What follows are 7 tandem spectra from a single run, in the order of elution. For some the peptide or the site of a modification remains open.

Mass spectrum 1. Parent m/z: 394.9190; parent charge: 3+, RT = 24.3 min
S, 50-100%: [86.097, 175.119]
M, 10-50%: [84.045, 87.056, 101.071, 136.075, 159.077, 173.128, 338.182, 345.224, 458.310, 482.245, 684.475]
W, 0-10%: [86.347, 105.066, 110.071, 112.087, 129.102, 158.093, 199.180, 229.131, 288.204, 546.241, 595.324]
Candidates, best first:
#1 RRADLILVAR 85%
Mods: none
Calculated mass: 1181.7357 Da
Precursor error: -0.4 ppm
Marked peaks:
86.097	immonium L/I
112.087	immonium R-NH3
158.093	y1-NH3+
175.119	y1+
229.131	y2-NH3+
345.224	y3+
458.310	y4+
482.245	b4-NH3+
595.324	b5-NH3+
684.475	y6+

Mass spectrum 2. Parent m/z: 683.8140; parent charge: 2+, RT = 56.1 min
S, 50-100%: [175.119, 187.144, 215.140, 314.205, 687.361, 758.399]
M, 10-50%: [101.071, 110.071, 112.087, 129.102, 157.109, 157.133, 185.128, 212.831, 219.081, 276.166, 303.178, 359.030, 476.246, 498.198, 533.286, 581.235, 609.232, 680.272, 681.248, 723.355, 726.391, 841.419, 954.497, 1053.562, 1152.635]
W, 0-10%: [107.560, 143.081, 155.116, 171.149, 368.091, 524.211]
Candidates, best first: no reliable match

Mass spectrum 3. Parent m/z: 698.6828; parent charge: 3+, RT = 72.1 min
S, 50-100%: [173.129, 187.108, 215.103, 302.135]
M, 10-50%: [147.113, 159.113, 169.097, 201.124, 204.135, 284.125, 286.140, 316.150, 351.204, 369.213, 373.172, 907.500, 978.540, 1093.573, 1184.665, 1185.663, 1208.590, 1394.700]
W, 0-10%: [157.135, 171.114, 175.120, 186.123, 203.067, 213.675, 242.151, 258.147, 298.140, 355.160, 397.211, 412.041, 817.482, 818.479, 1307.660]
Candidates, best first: unidentified

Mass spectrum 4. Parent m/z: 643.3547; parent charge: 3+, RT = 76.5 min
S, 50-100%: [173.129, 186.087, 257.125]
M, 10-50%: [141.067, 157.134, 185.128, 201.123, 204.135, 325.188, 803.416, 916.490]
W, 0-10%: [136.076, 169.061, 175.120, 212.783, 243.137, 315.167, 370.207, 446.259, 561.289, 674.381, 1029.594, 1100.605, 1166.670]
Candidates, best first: none found
Some peaks fit a peptide that may have been co-isolated: ANALLELDIEGK [z=2] - b2+ 186.087, y2+ 204.135, b3+ 257.125, b4+ 370.207, y4+ 446.259, y5+ 561.289, y7+ 803.416

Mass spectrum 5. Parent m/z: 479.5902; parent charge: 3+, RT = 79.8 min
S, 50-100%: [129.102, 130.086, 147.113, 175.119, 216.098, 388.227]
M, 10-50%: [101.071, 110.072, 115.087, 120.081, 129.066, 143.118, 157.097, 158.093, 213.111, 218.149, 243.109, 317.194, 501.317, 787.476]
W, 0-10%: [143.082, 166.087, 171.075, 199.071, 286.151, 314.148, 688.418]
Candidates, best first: no peptide assigned

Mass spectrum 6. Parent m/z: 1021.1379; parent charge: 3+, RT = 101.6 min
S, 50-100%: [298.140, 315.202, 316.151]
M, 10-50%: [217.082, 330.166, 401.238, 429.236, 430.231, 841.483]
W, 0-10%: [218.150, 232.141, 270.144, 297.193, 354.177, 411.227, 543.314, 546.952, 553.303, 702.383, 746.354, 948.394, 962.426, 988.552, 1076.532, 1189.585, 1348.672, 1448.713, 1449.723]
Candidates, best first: no reliable match

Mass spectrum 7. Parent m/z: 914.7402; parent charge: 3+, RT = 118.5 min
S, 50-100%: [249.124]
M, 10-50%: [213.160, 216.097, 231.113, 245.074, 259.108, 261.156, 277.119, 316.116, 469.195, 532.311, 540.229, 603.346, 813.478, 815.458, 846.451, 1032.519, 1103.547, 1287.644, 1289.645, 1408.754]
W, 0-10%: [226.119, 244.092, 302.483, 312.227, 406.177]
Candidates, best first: unknown

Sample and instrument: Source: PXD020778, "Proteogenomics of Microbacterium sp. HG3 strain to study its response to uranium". The specimen is from Microbacterium sp. Recorded for this sample: strain: HG3. Peptides were generated by digestion with trypsin. MS used: Q Exactive HF.